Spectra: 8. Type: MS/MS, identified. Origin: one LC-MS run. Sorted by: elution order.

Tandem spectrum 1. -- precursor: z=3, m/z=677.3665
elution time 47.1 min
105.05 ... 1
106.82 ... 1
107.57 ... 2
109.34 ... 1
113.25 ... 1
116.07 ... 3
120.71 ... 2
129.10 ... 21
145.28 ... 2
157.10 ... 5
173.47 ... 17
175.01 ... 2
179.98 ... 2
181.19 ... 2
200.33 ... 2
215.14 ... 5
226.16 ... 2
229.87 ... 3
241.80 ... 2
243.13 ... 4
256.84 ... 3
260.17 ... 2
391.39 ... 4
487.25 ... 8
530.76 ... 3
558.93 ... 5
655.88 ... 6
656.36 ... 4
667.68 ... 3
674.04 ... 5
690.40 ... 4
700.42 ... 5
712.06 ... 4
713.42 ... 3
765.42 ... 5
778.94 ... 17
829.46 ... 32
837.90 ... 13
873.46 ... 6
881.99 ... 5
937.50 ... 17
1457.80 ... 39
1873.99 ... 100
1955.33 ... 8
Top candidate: GVSETVFLPREDHLFRK (confidence 0.90)
Marked peaks:
700.42	y5
655.88	y10 2+
1457.80	y11
778.94	y12 2+
829.46	y13 2+
1873.99	y15
937.50	y15 2+
157.10	b2
129.10	a2

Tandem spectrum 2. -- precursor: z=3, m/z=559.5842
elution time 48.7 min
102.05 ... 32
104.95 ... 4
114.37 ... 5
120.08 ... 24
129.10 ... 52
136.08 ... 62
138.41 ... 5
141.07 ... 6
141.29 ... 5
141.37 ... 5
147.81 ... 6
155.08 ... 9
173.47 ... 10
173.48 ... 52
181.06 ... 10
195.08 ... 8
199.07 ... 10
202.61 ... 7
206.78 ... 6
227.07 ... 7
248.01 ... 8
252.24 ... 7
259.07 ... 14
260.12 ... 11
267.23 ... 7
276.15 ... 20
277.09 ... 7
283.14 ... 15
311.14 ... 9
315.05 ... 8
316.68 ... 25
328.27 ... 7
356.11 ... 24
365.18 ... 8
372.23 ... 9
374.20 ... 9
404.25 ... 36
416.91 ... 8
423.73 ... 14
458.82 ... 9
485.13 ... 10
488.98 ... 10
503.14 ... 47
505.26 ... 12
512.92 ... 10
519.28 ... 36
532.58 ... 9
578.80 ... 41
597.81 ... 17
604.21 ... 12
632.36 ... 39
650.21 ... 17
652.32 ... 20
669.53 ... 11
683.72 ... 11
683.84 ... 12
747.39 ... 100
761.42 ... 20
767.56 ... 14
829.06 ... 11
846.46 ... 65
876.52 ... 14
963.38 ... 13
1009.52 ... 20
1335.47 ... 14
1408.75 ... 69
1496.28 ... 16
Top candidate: EDEM(ox)FYVDLDKKE (confidence 0.99)
Marked peaks:
276.15	y2
404.25	y3
519.28	y4
632.36	y5
316.68	y5 2+
747.39	y6
374.20	y6 2+
846.46	y7
423.73	y7 2+
1009.52	y8
505.26	y8 2+
578.80	y9 2+
652.32	y10 2+
227.07	b2-H2O
356.11	b3-H2O
503.14	b4-H2O
650.21	b5-H2O
102.05	a1
259.07	internal EM(ox)-H2O
277.09	internal EM(ox)
283.14	internal FY-CO
311.14	internal FY
372.23	internal DKK
120.08	F immonium
136.08	Y immonium

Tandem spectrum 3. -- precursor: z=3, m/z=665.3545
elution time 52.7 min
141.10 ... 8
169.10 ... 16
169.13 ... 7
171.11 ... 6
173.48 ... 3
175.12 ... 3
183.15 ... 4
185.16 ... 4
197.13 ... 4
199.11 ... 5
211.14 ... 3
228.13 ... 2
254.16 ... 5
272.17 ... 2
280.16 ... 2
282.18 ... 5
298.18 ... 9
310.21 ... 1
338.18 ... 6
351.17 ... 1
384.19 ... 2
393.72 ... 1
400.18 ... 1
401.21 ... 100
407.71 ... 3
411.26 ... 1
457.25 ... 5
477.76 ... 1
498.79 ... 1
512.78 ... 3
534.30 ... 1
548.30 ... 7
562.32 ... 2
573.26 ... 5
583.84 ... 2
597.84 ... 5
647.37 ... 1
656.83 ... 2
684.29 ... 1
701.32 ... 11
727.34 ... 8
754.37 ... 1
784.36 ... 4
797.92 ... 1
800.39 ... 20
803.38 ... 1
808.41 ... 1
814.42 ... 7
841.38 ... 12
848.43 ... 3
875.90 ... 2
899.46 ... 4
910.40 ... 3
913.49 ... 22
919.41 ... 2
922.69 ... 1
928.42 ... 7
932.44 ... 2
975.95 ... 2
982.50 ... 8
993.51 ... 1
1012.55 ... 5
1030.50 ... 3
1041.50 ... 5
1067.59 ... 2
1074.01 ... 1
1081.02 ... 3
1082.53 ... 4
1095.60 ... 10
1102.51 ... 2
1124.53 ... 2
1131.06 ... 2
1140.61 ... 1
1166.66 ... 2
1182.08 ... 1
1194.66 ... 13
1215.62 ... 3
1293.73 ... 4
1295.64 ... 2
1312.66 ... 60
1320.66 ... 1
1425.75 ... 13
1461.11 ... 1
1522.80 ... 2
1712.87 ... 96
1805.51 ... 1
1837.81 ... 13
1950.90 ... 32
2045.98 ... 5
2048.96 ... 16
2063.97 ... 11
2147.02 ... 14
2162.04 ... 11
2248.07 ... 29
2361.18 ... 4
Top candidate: APLPQDRGFLVVQGDPRE (confidence 0.99)
Marked peaks:
401.21	y3
573.26	y5
701.32	y6
351.17	y6 2+
800.39	y7
899.46	y8
1012.55	y9
808.41	y14 2+
1712.87	y15
913.49	y16 2+
169.10	b2
282.18	b3
982.50	b9
1095.60	b10
548.30	b10 2+
1194.66	b11
597.84	b11 2+
1293.73	b12
647.37	b12 2+
384.19	y3-NH3
684.29	y6-NH3
848.43	y15-NH3 2+
141.10	a2
1067.59	a10
183.15	internal PL-CO
211.14	internal PL
228.13	internal VQ
254.16	internal PR
400.18	internal VQGD

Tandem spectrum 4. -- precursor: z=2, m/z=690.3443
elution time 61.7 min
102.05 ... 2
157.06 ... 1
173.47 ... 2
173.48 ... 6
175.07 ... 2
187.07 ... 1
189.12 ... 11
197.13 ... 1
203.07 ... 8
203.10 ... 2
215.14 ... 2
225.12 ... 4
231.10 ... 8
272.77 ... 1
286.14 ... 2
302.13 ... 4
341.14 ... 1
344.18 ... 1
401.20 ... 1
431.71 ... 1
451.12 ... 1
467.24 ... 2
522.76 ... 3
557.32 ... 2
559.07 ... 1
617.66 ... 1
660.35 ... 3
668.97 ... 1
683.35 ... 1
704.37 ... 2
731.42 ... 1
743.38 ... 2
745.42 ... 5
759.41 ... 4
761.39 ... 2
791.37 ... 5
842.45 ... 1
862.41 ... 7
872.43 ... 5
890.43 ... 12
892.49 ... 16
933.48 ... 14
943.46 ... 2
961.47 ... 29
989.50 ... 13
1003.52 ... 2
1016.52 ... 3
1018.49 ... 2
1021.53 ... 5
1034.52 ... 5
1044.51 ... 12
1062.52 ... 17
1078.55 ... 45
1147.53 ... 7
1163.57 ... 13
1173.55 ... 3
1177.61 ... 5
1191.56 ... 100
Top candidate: SDVGEFRAVTELG (confidence 0.99)
Marked peaks:
189.12	y2
745.42	y7
892.49	y8
1021.53	y9
1078.55	y10
1177.61	y11
203.07	b2
302.13	b3
791.37	b7
862.41	b8
431.71	b8 2+
961.47	b9
1062.52	b10
1191.56	b11
401.20	y4-H2O
1003.52	y9-H2O
341.14	b4-H2O
943.46	b9-H2O
1044.51	b10-H2O
522.76	b10-H2O 2+
1173.55	b11-H2O
175.07	a2
933.48	a9
1034.52	a10
1163.57	a11
187.07	internal GE
203.10	internal TE-CO
231.10	internal TE
286.14	internal VGE
344.18	internal TEL
102.05	E immonium

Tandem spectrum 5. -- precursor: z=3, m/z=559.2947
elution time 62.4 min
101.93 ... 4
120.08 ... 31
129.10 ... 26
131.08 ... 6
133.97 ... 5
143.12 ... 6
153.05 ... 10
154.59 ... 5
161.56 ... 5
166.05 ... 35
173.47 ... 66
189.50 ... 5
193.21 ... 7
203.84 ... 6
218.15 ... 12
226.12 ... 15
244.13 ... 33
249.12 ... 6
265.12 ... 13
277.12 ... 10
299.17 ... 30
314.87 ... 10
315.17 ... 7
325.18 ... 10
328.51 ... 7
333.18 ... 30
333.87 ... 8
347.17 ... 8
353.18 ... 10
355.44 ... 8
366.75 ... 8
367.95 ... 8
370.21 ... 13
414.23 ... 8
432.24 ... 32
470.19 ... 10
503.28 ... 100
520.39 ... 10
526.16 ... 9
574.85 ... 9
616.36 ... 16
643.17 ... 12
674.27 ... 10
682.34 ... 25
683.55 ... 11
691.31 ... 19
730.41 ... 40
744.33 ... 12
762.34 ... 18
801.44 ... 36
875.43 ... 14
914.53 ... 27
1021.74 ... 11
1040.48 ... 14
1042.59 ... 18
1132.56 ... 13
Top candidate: ASFEAQGALANIAVDKA (confidence 0.99)
Marked peaks:
218.15	y2
333.18	y3
432.24	y4
503.28	y5
616.36	y6
730.41	y7
801.44	y8
914.53	y9
1042.59	y11
691.31	b7
762.34	b8
875.43	b9
315.17	y3-H2O
414.23	y4-H2O
674.27	b7-NH3
744.33	b8-H2O
131.08	a2
244.13	internal DK
249.12	internal FE-CO
277.12	internal FE
299.17	internal LAN
370.21	internal QGAL
120.08	F immonium

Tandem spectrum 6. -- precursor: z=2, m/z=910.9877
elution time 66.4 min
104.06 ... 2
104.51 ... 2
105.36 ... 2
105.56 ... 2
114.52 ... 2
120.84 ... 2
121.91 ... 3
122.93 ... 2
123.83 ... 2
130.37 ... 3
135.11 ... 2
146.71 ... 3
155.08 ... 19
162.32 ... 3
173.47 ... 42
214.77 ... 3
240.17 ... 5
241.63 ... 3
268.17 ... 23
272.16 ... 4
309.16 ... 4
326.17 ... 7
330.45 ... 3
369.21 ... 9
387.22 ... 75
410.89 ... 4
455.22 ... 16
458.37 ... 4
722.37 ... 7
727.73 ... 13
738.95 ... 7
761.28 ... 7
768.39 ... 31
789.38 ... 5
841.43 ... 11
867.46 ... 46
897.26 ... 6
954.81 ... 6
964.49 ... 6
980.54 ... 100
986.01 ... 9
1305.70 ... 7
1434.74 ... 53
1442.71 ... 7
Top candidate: GPKEGEAVVLPEVEPGLT (confidence 0.90)
Marked peaks:
387.22	y4
841.43	y8
155.08	b2
768.39	b8
867.46	b9
980.54	b10
1305.70	b13
1434.74	b14
272.16	y3-H2O
369.21	y4-H2O
268.17	internal PGL
326.17	internal PEV
455.22	internal PEVE

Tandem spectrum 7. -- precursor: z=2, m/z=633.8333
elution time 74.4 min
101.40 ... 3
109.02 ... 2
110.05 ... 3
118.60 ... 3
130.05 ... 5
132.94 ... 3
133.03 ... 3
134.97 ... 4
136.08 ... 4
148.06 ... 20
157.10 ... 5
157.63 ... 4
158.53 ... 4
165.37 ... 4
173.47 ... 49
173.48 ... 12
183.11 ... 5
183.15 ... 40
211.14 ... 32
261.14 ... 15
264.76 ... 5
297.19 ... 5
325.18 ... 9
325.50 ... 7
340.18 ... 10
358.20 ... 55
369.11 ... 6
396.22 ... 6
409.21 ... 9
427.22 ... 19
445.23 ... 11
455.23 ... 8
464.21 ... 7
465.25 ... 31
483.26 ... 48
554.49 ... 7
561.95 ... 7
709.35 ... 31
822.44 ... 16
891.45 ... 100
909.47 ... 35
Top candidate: SPGGLAPEISPLE (confidence 0.99)
Marked peaks:
148.06	y1
261.14	y2
358.20	y3
445.23	y4
483.26	b6
709.35	b8
822.44	b9
909.47	b10
130.05	y1-H2O
340.18	y3-H2O
427.22	y4-H2O
465.25	b6-H2O
891.45	b10-H2O
157.10	a2
183.15	internal PL-CO
211.14	internal PL
325.18	internal PGGL
396.22	internal PGGLA

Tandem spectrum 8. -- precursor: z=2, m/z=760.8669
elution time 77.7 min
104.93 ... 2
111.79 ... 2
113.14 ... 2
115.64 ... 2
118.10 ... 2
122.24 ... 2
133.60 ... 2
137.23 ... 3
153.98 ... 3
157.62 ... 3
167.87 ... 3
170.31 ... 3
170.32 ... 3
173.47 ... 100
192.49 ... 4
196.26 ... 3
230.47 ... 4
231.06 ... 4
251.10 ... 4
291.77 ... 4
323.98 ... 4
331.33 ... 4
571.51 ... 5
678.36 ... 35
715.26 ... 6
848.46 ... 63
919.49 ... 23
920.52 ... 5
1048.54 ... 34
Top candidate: DDIEEAGIVAREFG (confidence 0.90)
Marked peaks:
678.36	y6
848.46	y8
919.49	y9
1048.54	y10
231.06	b2

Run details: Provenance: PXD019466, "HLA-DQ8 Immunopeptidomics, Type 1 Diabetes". Organism(s): Homo sapiens. Conditions of this sample: material: B lymphoblastoid cells (EBV-transformed), HLA-DQ8 immunopurified peptides; extract: anti-HLA-DQ immunoaffinity, acid elution. The spectra come from peptides that were not subjected to protease digestion. Source instrument: Orbitrap Fusion.